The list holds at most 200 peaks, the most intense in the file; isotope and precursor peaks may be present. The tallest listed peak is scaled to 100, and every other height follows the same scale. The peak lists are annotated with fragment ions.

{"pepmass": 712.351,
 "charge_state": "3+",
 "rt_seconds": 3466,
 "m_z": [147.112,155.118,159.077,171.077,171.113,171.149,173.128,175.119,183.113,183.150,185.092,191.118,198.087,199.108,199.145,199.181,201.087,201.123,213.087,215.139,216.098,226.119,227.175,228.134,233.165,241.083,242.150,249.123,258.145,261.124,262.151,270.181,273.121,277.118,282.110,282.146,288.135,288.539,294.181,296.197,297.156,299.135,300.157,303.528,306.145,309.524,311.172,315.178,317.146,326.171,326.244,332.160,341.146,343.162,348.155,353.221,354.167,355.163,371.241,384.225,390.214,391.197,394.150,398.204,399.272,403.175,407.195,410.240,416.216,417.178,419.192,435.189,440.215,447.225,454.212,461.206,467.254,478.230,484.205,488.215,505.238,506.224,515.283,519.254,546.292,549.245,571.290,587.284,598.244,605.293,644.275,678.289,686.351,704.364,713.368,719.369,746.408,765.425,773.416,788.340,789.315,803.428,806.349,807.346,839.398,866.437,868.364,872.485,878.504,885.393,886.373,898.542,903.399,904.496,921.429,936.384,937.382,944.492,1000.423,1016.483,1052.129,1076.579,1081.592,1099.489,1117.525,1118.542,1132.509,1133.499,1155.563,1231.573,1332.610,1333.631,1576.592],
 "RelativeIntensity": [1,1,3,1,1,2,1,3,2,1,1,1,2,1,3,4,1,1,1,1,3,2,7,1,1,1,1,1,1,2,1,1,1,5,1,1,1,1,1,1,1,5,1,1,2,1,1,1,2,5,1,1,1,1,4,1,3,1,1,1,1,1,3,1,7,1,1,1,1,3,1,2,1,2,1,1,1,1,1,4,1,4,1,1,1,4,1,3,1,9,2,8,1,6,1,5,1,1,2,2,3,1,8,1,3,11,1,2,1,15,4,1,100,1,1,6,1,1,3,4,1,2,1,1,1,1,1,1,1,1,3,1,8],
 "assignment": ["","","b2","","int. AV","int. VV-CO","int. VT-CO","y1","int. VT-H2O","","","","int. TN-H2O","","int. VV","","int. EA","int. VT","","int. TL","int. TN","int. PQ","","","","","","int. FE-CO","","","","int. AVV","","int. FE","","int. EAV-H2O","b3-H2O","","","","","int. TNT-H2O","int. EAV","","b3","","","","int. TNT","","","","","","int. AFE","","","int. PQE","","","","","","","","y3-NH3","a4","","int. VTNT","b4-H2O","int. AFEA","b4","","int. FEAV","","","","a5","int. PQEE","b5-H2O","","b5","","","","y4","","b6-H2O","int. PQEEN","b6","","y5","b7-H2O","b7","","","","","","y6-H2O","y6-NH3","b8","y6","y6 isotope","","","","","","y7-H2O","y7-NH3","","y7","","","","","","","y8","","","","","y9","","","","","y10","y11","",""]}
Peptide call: SAFEAVVVTNTLPQEENMR
Estimated confidence: confident
Chemical formula: C91H147N25O32S
Theoretical neutral mass: 2134.0365 Da
Explained intensity: 67%
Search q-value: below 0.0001
Source protein: ribose-phosphate diphosphokinase (G4VE33)
Location: 264-282
Residues whose order the peaks leave open: S1-A2, E16-M18

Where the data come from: The biological source of the sample is Schistosoma mansoni. The sample: material: esophageal fragment; time: adult, 45 days after mouse infection. Digestion enzyme: trypsin.